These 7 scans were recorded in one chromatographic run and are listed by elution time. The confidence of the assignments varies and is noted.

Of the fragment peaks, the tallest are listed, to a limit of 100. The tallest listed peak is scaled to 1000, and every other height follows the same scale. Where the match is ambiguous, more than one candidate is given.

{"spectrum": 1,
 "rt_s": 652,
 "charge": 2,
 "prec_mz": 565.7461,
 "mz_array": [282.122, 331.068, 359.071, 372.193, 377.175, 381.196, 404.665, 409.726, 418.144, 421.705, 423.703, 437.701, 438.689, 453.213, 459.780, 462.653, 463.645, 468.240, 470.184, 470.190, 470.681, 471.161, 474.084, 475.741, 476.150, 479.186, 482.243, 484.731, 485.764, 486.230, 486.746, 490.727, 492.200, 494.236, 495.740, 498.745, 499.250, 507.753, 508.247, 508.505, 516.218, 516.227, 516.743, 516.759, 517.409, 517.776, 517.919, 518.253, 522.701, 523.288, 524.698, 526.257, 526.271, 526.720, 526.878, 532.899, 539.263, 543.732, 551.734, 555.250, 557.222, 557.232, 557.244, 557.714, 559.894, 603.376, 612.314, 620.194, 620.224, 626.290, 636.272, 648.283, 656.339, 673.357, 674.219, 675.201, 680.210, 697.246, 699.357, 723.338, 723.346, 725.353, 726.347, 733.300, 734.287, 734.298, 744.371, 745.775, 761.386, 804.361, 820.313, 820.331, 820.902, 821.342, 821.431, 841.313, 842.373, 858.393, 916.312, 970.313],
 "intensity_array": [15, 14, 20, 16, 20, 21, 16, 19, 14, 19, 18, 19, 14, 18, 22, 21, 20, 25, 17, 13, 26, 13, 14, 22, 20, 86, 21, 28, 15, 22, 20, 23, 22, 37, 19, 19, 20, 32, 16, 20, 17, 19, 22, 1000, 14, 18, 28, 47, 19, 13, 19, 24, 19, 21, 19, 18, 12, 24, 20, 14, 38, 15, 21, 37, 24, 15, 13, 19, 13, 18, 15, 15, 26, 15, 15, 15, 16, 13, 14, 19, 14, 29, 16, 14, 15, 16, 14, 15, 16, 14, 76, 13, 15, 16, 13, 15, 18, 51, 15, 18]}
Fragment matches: {"y3 +SDR": 377.175, "y4 +D": 492.200, "y6 +RL": 761.386, "y6++": 381.196, "y8++ +TT": 482.243, "y6-H2O++": 372.193, "b8-H3PO4": 858.393, "precursor-NH3++": 557.232}
Top hit: S(+79.97)TTRLDSDR (very likely, 95%)
Modifications: phosphorylation on S1
Calculated monoisotopic mass: 1129.4765 Da
Protein: Afadin (AFDN, P55196)
Precursor neutral mass: 1129.478 Da

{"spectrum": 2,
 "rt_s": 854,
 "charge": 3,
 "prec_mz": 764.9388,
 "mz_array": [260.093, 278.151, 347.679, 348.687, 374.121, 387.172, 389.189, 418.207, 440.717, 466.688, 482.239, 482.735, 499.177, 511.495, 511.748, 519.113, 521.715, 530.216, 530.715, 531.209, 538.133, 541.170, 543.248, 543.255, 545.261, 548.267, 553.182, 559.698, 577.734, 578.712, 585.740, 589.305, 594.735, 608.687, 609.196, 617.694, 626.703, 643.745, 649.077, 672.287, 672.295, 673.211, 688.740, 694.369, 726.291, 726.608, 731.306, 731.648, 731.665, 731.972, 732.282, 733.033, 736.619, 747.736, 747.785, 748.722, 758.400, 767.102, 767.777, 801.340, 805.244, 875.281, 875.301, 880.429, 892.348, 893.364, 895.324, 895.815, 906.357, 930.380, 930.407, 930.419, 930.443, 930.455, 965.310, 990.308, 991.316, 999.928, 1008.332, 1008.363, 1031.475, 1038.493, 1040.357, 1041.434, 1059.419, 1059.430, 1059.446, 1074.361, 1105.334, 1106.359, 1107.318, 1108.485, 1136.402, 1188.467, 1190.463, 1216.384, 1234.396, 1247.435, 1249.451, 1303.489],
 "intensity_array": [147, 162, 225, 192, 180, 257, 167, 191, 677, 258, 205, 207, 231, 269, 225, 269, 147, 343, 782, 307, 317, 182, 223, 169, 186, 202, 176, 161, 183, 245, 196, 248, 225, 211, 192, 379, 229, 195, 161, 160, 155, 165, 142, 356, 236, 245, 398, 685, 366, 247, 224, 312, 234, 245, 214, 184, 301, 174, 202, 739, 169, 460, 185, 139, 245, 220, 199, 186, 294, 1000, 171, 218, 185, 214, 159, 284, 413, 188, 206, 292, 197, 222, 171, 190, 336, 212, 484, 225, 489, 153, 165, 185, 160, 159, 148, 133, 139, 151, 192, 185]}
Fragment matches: {"y2 +MK": 278.151, "y7": 875.281, "y8 +D": 990.308, "y9 +D": 1105.334, "y9++": 553.182, "y10 +E": 1234.396, "y10++": 617.694, "y17++": 1040.357, "b5": 543.255, "b6 +E": 672.295, "b7 +E": 801.340, "b8 +E": 930.380, "b9 +E": 1059.419, "b9++": 530.216, "b10 +E": 1188.467, "b10++": 594.735, "b11 +D": 1303.489, "b17++": 1008.332, "y3-H2O": 389.189, "y8-H3PO4": 892.348, "y10-H3PO4": 1136.402, "y10-H2O": 1216.384, "y10-H2O++": 608.687, "y11-H2O++": 673.211, "b10-H2O++": 585.740, "b11-NH3++": 643.745, "precursor-H3PO4+++": 732.282, "internal EED": 374.121}
Top hit: RGAEEEEEEEDDDS(+79.97)GEEMK (near certain, 99%)
Modifications: phosphorylation on S14
Calculated monoisotopic mass: 2291.7897 Da
Protein: Dematin (DMTN, Q08495)
Precursor neutral mass: 2291.795 Da

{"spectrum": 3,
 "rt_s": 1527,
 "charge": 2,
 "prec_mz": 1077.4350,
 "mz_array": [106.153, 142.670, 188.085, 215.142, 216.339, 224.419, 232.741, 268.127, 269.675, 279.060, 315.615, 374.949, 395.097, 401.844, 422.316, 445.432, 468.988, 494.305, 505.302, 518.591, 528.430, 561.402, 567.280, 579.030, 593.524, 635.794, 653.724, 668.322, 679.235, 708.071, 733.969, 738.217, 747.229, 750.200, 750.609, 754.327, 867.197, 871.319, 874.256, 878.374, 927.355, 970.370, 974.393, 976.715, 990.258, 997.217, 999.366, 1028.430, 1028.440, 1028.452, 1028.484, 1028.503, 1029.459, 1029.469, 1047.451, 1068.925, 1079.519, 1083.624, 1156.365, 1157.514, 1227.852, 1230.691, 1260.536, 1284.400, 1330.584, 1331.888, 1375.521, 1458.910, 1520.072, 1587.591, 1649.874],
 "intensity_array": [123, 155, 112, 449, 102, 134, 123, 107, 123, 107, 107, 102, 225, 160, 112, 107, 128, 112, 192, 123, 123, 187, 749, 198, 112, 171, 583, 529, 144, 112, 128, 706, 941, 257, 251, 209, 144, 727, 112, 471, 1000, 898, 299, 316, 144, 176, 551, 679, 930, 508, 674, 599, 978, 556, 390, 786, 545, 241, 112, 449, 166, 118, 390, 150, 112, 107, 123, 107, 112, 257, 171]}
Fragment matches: {"y4": 567.280, "y5 +T": 668.322, "y16++": 970.370, "b2 +LT": 215.142, "b10": 1047.451, "b14": 1587.591, "precursor-H3PO4++": 1028.452, "precursor-NH3++": 1068.925}
Top hit: LTSIGSDEDEET(+79.97)ETYQEK (toss-up, 50%); else LTSIGS(+79.97)DEDEETETYQEK (long shot, 5%)
These differ only in where the modification sits.
Precursor neutral mass: 2152.855 Da

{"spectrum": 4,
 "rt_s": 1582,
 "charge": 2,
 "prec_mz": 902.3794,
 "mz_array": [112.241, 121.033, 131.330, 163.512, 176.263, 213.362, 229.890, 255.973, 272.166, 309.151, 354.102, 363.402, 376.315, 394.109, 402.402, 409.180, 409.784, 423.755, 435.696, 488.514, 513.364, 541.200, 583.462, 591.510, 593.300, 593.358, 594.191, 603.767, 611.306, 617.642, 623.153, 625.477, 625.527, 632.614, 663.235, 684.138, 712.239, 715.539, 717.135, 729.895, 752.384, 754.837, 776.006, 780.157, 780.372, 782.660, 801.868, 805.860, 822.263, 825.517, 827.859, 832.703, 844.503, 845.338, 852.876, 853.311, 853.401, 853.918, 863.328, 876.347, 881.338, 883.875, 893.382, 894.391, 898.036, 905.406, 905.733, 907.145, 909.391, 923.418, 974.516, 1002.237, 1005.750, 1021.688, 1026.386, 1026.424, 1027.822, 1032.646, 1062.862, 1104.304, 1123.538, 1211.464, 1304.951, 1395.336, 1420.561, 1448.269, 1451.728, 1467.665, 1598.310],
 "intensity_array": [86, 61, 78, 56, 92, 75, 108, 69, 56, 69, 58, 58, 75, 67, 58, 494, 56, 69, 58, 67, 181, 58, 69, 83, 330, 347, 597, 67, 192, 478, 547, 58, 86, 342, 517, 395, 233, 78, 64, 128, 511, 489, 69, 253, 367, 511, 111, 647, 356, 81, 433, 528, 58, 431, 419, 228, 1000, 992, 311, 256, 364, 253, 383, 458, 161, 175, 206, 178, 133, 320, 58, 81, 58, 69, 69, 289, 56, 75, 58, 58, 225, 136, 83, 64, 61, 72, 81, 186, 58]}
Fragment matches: {"y5": 593.300, "y9": 923.418, "y11 +SL": 1123.538, "b5": 594.191, "b8 +SSL": 881.338, "b12": 1211.464, "y9-H2O": 905.406, "y15-H3PO4": 1467.665, "b4-H3PO4": 409.180, "b8-H2O": 863.328, "precursor-H3PO4++": 853.401, "precursor-H2O++": 893.382}
Top hit: THS(+79.97)TSSSLGSGESPFSR (long shot, 35%); else THSTSS(+79.97)SLGSGESPFSR (long shot, 15%); else T(+79.97)HSTSSSLGSGESPFSR (long shot, 15%); else THST(+79.97)SSSLGSGESPFSR (long shot, 10%)
These differ only in where the modification sits.
Precursor neutral mass: 1802.744 Da

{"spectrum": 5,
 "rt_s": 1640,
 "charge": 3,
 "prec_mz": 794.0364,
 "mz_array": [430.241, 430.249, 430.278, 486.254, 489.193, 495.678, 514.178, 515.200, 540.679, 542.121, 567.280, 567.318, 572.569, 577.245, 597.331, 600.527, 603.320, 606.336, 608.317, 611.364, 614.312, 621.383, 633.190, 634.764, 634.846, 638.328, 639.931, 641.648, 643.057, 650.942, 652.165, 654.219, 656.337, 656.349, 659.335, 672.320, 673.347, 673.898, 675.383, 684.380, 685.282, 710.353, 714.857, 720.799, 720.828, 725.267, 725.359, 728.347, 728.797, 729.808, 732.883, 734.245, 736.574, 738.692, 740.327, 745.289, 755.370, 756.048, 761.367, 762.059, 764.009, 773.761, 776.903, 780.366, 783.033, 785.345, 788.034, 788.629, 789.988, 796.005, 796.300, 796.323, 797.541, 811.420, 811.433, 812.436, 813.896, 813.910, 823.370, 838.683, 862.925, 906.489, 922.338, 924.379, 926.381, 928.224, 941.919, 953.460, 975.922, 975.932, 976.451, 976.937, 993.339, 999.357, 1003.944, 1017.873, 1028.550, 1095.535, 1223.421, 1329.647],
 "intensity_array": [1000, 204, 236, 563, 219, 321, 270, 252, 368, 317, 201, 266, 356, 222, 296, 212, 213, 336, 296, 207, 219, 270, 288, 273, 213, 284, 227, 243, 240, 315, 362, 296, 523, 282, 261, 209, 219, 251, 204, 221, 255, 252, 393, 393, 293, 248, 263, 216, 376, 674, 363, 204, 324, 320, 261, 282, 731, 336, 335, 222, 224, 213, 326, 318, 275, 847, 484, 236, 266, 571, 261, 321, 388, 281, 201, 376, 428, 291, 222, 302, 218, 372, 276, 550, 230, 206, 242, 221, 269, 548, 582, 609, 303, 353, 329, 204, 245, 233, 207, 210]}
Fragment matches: {"y4": 430.241, "y6 +PE": 656.337, "y8 +TS(+79.97)": 924.379, "y10++ +TQ": 577.245, "y11++ +D": 634.764, "y12++ +T": 685.282, "y13++ +S": 728.797, "y14++ +L": 785.345, "b4": 486.254, "b7 +PEV": 811.420, "b11++": 614.312, "b17++": 975.932, "y6-H2O": 638.328, "y7-H3PO4": 725.359, "y18-NH3++": 1003.944, "b8-H2O": 906.489, "b10-NH3": 1095.535, "b15-H3PO4++": 813.896, "precursor-H3PO4+++": 761.367, "precursor-H2O+++": 788.034}
Top hit: EKVEPEVLSTDTQTS(+79.97)PEPGTR (very likely, 95%)
Modifications: phosphorylation on S15
Calculated monoisotopic mass: 2379.0843 Da
Protein: Lysine-specific demethylase 5A (KDM5A, P29375)
Precursor neutral mass: 2379.087 Da

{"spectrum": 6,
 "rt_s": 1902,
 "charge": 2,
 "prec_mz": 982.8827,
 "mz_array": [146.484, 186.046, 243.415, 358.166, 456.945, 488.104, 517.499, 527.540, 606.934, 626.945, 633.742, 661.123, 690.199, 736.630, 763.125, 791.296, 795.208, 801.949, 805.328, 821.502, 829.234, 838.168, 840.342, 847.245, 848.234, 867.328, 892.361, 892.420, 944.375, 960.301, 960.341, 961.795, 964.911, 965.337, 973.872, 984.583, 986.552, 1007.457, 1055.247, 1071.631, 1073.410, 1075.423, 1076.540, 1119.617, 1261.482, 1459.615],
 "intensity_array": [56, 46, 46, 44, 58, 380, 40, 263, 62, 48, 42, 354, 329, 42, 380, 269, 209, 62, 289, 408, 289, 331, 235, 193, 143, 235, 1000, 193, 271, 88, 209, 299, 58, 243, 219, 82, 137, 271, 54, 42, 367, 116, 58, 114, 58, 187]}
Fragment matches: {"y6": 805.328, "y7 +S": 892.361, "b3 +DY(+79.97)E": 488.104, "b6 +ETE": 847.245, "b7 +L": 960.341, "b8 +I": 1073.410, "b10 +ST": 1261.482, "b6-H2O": 829.234, "precursor-H2O++": 973.872}
Top hit: DY(+79.97)EETELISTTANY(+79.97)R (very likely, 85%)
Modifications: phosphorylation on Y2 and phosphorylation on Y14
Calculated monoisotopic mass: 1963.7490 Da
Protein: Protein Red (IK, Q13123)
Precursor neutral mass: 1963.751 Da

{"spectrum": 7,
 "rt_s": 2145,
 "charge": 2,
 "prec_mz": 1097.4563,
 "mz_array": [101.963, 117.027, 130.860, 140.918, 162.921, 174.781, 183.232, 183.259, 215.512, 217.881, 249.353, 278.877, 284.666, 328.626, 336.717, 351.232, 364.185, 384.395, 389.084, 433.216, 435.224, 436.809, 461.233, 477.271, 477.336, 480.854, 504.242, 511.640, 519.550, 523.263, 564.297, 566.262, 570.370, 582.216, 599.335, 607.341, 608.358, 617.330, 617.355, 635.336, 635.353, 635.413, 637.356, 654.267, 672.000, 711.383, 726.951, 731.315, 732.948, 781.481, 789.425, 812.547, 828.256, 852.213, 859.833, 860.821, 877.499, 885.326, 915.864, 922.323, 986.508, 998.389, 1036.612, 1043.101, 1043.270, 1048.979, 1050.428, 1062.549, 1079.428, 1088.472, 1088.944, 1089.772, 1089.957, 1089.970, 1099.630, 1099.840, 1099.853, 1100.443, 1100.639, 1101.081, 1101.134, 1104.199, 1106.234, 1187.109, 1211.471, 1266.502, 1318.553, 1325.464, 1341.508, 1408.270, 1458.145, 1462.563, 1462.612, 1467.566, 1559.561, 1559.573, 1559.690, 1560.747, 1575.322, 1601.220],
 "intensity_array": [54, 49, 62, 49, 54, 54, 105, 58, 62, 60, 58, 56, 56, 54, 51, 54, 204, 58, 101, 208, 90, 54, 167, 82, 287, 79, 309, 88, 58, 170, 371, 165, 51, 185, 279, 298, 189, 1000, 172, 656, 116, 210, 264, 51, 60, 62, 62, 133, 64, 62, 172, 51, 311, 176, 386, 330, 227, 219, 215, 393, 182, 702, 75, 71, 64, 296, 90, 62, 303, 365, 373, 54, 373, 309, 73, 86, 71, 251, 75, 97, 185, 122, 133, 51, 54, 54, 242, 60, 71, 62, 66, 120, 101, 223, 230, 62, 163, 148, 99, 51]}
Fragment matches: {"y13": 1559.573, "y16++ +LSA": 915.864, "b3 +LSY": 364.185, "b4 +L": 477.271, "b5 +S": 564.297, "b6 +A": 635.336, "b8 +PG": 789.425, "y11-H3PO4++": 654.267, "y13-H3PO4++": 731.315, "b6-H2O": 617.330, "a6": 607.341, "precursor-H2O++": 1088.472, "precursor-NH3++": 1088.944, "internal YLSA": 435.224}
Top hit: LSYLSAPGSEYS(+79.97)MYSTDSR (long shot, 25%); else LSYLSAPGSEY(+79.97)SMYSTDSR (long shot, 20%); else LSYLSAPGSEYSMY(+79.97)STDSR (long shot, 15%); else LSYLSAPGSEYSMYS(+79.97)TDSR (long shot, 15%)
These differ only in where the modification sits.
Precursor neutral mass: 2192.898 Da

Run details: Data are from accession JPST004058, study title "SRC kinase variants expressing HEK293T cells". Taxonomy: Homo sapiens. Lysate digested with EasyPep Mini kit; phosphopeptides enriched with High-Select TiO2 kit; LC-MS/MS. Experimental condition: strain: HEK293T; material: cell lysate; extract: TiO2 phosphopeptide enrichment. Enzyme used for proteolysis: trypsin.